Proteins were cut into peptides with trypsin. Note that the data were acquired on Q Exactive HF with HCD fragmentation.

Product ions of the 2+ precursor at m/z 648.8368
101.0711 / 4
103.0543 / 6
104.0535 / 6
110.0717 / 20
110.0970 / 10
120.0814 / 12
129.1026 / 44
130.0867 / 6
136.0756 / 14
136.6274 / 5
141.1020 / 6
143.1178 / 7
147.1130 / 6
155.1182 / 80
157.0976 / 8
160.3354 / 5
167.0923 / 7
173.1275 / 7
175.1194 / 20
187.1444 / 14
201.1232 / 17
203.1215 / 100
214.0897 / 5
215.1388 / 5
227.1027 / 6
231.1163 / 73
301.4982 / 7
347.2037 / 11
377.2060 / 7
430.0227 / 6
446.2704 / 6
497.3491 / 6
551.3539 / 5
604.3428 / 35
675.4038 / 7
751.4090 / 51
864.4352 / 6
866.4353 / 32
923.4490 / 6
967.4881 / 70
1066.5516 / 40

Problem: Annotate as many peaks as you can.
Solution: 104.0535 imm(M); 120.0814 imm(F); 173.1275 internal VT-CO; 175.1194 y1; 201.1232 internal VT; 203.1215 a2; 231.1163 b2; 347.2037 y3; 446.2704 y4; 604.3428 y6; 751.4090 y7; 866.4353 y8; 967.4881 y9; 1066.5516 y10

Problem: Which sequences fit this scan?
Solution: VMVTDFGTVTAR
Estimated confidence: 99%
Competing matches: none close

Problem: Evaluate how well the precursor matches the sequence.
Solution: The computed m/z is 648.8345; the error is therefore +3.6 ppm.

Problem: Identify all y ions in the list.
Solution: y1, y3, y4, y6, y7, y8, y9 and y10.

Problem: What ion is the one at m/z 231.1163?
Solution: m/z 231.1163 is identified as b2, representing the first 2 residues (VM), charge 1+.